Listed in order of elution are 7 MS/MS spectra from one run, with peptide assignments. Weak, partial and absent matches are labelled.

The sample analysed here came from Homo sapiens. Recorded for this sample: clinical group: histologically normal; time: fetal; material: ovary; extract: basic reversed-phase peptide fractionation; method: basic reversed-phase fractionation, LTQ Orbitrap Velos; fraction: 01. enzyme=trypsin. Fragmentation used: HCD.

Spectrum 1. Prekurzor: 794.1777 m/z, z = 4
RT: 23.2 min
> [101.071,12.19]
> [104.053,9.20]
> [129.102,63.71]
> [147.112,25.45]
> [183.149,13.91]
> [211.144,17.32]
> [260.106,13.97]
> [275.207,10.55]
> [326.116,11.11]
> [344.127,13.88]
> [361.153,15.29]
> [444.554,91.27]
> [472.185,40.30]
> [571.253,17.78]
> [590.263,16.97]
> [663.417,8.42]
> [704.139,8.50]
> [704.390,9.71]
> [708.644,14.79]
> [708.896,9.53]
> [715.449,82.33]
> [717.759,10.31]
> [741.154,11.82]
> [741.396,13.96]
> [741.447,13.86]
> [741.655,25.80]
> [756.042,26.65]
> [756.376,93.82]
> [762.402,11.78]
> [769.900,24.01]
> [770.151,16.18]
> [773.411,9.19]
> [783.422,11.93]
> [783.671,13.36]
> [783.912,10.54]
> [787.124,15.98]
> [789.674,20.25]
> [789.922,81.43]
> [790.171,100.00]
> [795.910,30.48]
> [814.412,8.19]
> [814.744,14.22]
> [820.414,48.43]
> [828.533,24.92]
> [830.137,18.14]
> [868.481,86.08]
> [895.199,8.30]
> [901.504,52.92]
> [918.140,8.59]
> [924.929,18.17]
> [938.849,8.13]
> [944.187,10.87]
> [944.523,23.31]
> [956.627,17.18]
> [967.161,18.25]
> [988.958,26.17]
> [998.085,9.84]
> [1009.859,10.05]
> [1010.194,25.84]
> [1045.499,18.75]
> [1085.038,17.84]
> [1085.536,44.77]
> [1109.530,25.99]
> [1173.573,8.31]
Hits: {"[-17.0265]-QTMQVDEHARPQTTLEQLQKLPPVFKK": 0.99}
Intensity explained: 66%
Backbone bonds with an ion: 17 of 26
Organism: Homo sapiens
Measured neutral mass: 3172.682 Da
Assignments: {"Imm-Q": 101.071, "Imm-M": 104.053, "y1-H2O": 129.102, "y1": 147.112, "internal LP-CO": 183.149, "internal LP": 211.144, "internal MQ": 260.106, "y2": 275.207, "b3-H2O": 326.116, "b3": 344.127, "internal TMQ": 361.153, "b4": 472.185, "b5": 571.253, "b10^2+": 590.263, "y11^2+": 663.417, "y6": 715.449, "y18^3+": 717.759, "y25^4+": 741.154, "y20^3+": 787.124, "prec-H2O^4+": 789.674, "prec-NH3^4+": 789.922, "prec-NH3^4+ M+1": 790.171, "b21^3+": 820.414, "y7": 828.533, "y21^3+": 830.137, "y22^3+": 868.481, "y23^3+": 901.504, "b24^3+": 918.140, "b16^2+": 924.929, "y24^3+": 944.187, "y24^3+ M+1": 944.523, "y8": 956.627, "b25^3+": 967.161, "b17^2+": 988.958, "y17^2+": 998.085, "b26^3+": 1009.859, "b26^3+ M+1": 1010.194, "b18^2+": 1045.499, "b19^2+": 1109.530, "b20^2+": 1173.573}

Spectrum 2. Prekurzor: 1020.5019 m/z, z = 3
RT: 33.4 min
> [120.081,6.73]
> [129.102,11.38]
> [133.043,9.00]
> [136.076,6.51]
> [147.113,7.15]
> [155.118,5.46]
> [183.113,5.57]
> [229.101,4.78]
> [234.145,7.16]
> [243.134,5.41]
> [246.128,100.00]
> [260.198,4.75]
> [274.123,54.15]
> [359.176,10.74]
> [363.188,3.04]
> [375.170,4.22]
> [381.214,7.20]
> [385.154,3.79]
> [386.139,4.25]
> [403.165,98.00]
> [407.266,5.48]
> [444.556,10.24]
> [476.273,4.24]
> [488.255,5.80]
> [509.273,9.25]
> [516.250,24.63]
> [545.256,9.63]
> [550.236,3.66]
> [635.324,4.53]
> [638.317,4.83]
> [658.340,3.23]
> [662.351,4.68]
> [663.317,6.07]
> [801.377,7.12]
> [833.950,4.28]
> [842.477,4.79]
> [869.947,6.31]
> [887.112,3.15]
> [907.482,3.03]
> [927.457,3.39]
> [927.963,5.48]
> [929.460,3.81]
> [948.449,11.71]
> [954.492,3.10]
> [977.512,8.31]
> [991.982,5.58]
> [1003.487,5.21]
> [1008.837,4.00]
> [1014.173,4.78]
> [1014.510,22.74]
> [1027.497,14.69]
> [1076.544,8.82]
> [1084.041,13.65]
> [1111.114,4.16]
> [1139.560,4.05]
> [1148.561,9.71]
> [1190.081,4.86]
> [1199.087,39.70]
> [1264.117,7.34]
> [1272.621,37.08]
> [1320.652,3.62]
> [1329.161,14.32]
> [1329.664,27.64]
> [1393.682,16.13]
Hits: {"C[+57.0215]LELFTELAEDKENYKKFYEQFSK": 0.99}
Intensity explained: 81%
Backbone bonds with an ion: 18 of 23
Organism: Homo sapiens
Measured neutral mass: 3058.484 Da
Assignments: {"Imm-F": 120.081, "y1-H2O": 129.102, "a1": 133.043, "Imm-Y": 136.076, "y1": 147.113, "y2": 234.145, "internal LE": 243.134, "a2": 246.128, "b2": 274.123, "a3": 375.170, "y3": 381.214, "b3-H2O": 385.154, "b3": 403.165, "a4": 488.255, "y4": 509.273, "b4": 516.250, "a5": 635.324, "y5": 638.317, "b5": 663.317, "y6": 801.377, "y13^2+": 869.947, "y14^2+": 927.457, "y14^2+ M+1": 927.963, "y22^3+": 929.460, "y7": 948.449, "y15^2+": 991.982, "y16^2+": 1027.497, "y8": 1076.544, "y17^2+": 1084.041, "y18-H2O^2+": 1139.560, "y18^2+": 1148.561, "y19-H2O^2+": 1190.081, "y19^2+": 1199.087, "y20-NH3^2+": 1264.117, "y20^2+": 1272.621, "y21-NH3^2+": 1320.652, "y21^2+": 1329.161, "y21^2+ M+1": 1329.664, "y22^2+": 1393.682}

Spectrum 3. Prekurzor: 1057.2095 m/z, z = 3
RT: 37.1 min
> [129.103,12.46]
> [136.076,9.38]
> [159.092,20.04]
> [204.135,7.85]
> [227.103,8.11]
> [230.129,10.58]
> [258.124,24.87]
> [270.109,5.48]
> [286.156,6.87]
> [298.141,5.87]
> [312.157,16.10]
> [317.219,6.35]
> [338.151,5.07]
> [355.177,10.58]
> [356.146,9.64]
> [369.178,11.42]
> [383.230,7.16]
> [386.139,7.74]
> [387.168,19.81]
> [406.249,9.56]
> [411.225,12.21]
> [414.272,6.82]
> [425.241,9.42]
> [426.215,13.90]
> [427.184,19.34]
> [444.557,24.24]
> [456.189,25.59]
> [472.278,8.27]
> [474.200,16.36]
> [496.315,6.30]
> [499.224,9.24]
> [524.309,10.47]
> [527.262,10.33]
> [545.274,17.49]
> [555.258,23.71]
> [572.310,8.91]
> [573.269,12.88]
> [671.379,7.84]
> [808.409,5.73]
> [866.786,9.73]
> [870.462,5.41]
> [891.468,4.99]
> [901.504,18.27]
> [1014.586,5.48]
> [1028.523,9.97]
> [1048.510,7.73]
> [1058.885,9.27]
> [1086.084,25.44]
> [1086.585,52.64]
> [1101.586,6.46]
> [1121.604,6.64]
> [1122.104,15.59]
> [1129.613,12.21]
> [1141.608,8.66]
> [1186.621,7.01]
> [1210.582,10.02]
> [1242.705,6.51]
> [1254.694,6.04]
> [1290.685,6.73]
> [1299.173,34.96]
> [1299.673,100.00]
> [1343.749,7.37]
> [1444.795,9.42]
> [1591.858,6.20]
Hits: {"WAESVPEEAPGFSNTSLIILHQLEDKMK": 0.90}
Intensity explained: 58%
Backbone bonds with an ion: 11 of 27
Organism: Homo sapiens
Measured neutral mass: 3168.607 Da
Assignments: {"y1-H2O": 129.103, "Imm-W": 159.092, "a2": 230.129, "b2": 258.124, "internal EAP": 298.141, "internal PEE": 356.146, "b3": 387.168, "y3": 406.249, "internal PEEA": 427.184, "b4-H2O": 456.189, "b4": 474.200, "a5": 545.274, "b5-H2O": 555.258, "b5": 573.269, "y7": 891.468, "y8": 1028.523, "y19^2+": 1086.084, "y19^2+ M+1": 1086.585, "y20^2+": 1121.604, "y20^2+ M+1": 1122.104, "y9": 1141.608, "y10": 1254.694, "y23^2+": 1299.173, "y23^2+ M+1": 1299.673}

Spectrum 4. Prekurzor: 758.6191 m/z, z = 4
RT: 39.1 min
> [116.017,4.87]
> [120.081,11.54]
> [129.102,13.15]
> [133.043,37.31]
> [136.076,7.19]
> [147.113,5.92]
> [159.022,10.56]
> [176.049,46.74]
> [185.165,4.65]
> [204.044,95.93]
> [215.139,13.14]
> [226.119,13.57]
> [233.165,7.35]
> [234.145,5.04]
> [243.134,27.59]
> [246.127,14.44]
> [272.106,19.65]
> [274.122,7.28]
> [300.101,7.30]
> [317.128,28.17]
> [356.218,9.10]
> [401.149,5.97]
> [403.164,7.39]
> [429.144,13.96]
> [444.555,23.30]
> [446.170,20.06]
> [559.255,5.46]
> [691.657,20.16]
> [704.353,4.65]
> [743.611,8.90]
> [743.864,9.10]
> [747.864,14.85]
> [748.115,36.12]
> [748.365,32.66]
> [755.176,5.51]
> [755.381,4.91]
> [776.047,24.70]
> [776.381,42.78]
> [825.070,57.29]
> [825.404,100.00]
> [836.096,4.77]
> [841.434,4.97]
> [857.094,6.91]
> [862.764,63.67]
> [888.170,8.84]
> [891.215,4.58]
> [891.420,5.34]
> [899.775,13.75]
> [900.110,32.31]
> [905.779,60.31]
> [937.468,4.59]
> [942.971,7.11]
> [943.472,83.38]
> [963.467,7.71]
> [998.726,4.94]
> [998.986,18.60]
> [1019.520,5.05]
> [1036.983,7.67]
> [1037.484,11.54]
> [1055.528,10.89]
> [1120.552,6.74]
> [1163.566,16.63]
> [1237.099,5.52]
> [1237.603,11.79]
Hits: {"[+43.0058]-C[+57.0215]LELFSELAEDKENYKKFYEAFSK": 0.99}
Intensity explained: 69%
Backbone bonds with an ion: 13 of 23
Organism: Homo sapiens
Measured neutral mass: 3030.447 Da
Assignments: {"Imm-F": 120.081, "y1-H2O": 129.102, "Imm-C(cam)": 133.043, "Imm-Y": 136.076, "y1": 147.113, "a1": 176.049, "b1": 204.044, "internal LE-CO": 215.139, "y2": 234.145, "internal LE": 243.134, "b2": 317.128, "internal LEL": 356.218, "b3": 446.170, "b4": 559.255, "y11-NH3^2+": 704.353, "y19^3+": 776.047, "y19^3+ M+1": 776.381, "y20^3+": 825.070, "y20^3+ M+1": 825.404, "y13^2+": 841.434, "y21^3+": 862.764, "y7": 891.420, "y22^3+": 905.779, "y23^3+": 943.472, "y15^2+": 963.467, "y16^2+": 998.986, "y8": 1019.520, "y17^2+": 1055.528, "y19^2+": 1163.566, "y20^2+": 1237.099, "y20^2+ M+1": 1237.603}

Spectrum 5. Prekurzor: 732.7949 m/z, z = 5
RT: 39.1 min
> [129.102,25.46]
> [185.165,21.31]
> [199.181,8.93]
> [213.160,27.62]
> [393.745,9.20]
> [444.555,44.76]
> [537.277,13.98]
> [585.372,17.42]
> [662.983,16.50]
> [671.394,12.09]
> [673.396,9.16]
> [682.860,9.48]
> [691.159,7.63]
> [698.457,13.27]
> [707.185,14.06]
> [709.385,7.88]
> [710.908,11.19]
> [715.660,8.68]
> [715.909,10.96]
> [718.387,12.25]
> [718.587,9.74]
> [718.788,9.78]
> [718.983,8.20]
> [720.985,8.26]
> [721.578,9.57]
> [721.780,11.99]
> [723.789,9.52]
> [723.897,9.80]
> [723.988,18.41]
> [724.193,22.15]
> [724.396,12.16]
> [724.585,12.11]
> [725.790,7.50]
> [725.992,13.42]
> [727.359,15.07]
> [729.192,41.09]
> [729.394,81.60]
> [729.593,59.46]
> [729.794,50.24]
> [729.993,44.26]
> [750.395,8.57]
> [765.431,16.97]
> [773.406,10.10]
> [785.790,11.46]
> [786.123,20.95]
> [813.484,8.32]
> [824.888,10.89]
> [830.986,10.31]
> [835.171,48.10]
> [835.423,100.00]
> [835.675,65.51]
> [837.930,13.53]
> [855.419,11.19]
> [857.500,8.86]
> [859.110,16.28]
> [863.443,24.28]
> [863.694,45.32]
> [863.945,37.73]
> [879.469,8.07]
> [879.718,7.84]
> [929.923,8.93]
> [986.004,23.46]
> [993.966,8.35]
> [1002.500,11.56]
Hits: {"EREEQETTSSKITELQLKLESALTELEQLRK": 0.60}
Measured neutral mass: 3658.938 Da
Assignments: {"y1-H2O": 129.102, "y6^2+": 393.745, "y17^3+": 671.394, "y5": 673.396, "prec-H2O^5+": 729.192, "prec-NH3^5+": 729.394, "prec-NH3^5+ M+1": 729.593, "prec-NH3^5+ M+2": 729.794, "prec-NH3^5+ M+3": 729.993, "y13^2+": 765.431, "y20^3+": 785.790, "y20^3+ M+1": 786.123, "b14^2+": 824.888, "y22^3+": 857.500}

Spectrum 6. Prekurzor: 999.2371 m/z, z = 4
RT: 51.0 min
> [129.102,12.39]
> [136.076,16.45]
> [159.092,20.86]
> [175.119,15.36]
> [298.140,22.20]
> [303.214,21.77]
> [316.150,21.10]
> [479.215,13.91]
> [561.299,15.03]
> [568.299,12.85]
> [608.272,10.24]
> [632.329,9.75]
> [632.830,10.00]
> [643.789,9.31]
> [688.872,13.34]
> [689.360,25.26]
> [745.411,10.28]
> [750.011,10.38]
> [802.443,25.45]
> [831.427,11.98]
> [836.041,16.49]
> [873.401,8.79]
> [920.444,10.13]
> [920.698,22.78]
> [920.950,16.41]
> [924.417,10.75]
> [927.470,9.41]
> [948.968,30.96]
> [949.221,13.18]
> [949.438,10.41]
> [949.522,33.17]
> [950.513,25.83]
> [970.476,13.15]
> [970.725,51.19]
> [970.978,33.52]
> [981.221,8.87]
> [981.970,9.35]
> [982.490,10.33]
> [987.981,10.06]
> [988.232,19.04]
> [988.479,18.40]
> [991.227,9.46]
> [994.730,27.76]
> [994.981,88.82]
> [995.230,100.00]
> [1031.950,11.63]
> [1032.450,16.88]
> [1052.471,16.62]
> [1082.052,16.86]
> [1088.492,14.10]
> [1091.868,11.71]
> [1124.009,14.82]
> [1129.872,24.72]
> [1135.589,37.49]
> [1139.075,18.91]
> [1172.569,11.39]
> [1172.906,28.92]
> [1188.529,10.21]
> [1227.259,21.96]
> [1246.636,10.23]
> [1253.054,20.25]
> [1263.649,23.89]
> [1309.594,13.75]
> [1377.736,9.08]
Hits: {"DSLYKDAMQYASESKDTELAEELLQWFLQEEKR": 0.99}
Intensity explained: 75%
Backbone bonds with an ion: 23 of 32
Organism: Homo sapiens
Measured neutral mass: 3992.919 Da
Assignments: {"Imm-Y": 136.076, "Imm-W": 159.092, "y1": 175.119, "b3-H2O": 298.140, "y2": 303.214, "b3": 316.150, "b4": 479.215, "y4": 561.299, "y8^2+": 568.299, "b10^2+": 608.272, "y9^2+": 632.329, "y9^2+ M+1": 632.830, "b11^2+": 643.789, "y10^2+": 688.872, "y5": 689.360, "y11^2+": 745.411, "y6": 802.443, "y20^3+": 831.427, "b23^3+": 873.401, "y30^4+": 920.444, "y30^4+ M+1": 920.698, "y30^4+ M+2": 920.950, "b8": 924.417, "y32^4+": 970.476, "y32^4+ M+1": 970.725, "y32^4+ M+2": 970.978, "prec-H2O^4+": 994.730, "prec-NH3^4+": 994.981, "prec-NH3^4+ M+1": 995.230, "b18^2+": 1031.950, "b18^2+ M+1": 1032.450, "b9": 1052.471, "b19^2+": 1088.492, "b20^2+": 1124.009, "y28^3+": 1129.872, "y8": 1135.589, "y18^2+": 1139.075, "y29^3+": 1172.569, "y29^3+ M+1": 1172.906, "b21^2+": 1188.529, "y20^2+": 1246.636, "b22^2+": 1253.054, "y9": 1263.649, "b23^2+": 1309.594}

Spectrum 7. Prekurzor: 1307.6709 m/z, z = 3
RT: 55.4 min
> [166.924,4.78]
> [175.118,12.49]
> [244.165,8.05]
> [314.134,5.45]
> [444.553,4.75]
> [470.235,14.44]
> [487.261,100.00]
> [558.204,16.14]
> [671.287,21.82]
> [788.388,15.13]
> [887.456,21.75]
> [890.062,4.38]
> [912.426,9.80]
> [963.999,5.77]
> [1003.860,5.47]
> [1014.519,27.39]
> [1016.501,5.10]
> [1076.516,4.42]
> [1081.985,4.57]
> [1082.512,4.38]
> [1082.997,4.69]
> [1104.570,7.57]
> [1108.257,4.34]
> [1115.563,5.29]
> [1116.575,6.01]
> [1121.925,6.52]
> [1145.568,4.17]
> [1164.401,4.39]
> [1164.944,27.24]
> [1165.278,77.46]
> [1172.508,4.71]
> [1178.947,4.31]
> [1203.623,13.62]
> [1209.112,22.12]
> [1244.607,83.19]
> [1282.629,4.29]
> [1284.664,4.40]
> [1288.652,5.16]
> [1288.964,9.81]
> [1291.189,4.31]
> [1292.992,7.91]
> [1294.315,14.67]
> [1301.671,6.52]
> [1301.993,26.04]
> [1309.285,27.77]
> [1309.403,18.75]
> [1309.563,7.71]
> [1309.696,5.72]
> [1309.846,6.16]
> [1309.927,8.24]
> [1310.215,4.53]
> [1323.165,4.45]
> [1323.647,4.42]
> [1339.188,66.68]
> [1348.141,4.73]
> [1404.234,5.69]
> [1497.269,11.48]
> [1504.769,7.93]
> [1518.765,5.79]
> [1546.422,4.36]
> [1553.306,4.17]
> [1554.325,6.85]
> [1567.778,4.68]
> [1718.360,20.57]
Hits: {"[+42.0106]-AAEDELQLPRLPELFETGRQLLDEVEVATEPAGSR": 0.90}
Intensity explained: 56%
Backbone bonds with an ion: 15 of 34
Organism: Homo sapiens
Measured neutral mass: 3919.991 Da
Assignments: {"y1": 175.118, "b3": 314.134, "y5-NH3": 470.235, "y5": 487.261, "b5": 558.204, "b6": 671.287, "y8": 788.388, "y9": 887.456, "b8": 912.426, "y18^2+": 963.999, "y19^2+": 1014.519, "y10": 1016.501, "b19^2+": 1104.570, "y11": 1115.563, "y11 M+1": 1116.575, "y22^2+": 1209.112, "y12": 1244.607, "prec-H2O^3+": 1301.671, "prec-NH3^3+": 1301.993, "b23^2+": 1339.188, "b13": 1504.769, "y28-NH3^2+": 1553.306, "y15-H2O": 1567.778}